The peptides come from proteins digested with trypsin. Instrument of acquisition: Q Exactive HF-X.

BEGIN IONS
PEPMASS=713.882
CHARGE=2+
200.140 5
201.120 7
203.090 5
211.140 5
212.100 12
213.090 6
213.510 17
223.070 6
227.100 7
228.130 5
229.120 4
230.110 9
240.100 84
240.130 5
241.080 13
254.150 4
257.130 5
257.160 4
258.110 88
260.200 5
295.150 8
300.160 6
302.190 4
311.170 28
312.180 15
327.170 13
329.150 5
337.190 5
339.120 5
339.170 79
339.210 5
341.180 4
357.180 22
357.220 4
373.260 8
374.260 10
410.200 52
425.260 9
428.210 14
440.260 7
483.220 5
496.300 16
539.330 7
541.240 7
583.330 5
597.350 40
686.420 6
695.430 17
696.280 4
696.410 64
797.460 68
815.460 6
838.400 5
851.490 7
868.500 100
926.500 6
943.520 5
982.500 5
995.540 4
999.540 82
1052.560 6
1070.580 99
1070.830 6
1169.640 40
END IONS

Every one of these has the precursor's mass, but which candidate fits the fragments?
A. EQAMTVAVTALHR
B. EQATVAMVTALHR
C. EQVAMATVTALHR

The peptide is EQVAMATVTALHR (C).

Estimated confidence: very likely, 90%
Fragment annotation:
mz,ion
230.11,a2
240.10,b2-H2O
241.08,b2-NH3
258.11,b2
295.15,y2-NH3
312.18,y2
339.17,b3-H2O
357.18,b3
410.20,b4-H2O
425.26,y3
428.21,b4
496.30,y4
541.24,b5-H2O
597.35,y5
696.41,y6
797.46,y7
851.49,y8-NH3
868.50,y8
982.50,y9-NH3
999.54,y9
1052.56,y10-H2O
1070.58,y10
1169.64,y11